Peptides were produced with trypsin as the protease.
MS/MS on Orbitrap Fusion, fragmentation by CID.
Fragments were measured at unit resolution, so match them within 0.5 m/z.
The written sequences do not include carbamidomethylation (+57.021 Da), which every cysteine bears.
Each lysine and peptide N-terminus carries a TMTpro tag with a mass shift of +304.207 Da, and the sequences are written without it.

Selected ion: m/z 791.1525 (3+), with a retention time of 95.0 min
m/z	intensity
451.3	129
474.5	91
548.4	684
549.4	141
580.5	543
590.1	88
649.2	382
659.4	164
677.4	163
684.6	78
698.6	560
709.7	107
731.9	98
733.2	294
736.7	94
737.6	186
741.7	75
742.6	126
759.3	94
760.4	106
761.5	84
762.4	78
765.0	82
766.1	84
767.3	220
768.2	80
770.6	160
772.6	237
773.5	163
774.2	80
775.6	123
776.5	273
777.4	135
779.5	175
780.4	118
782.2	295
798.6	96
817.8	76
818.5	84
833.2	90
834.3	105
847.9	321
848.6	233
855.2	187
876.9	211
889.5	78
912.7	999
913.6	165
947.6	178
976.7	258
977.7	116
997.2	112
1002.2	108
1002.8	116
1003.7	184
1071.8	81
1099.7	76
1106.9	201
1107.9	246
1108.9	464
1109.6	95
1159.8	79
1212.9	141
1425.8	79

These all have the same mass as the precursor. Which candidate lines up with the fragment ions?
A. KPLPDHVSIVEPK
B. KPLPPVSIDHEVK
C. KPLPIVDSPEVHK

Pick A, KPLPDHVSIVEPK. Matched b and y ions: 20 for A, 6 for B and 7 for C.

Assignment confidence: secure
Annotation: y1 (451.3), b3++ (474.5), y2 (548.4), y2 iso1 (549.4), b5++ (580.5), b6++ (649.2), y3-H2O (659.4), y3 (677.4), b7++ (698.6), a1 (709.7), b8-H2O++ (733.2), b1 (737.6), y4 (776.5), y4 iso1 (777.4), b9++ (798.6), b10++ (847.9), y5 (889.5), b11++ (912.7), b3 (947.6), y6 (976.7), y6 iso1 (977.7), b5 (1159.8), y8 (1212.9)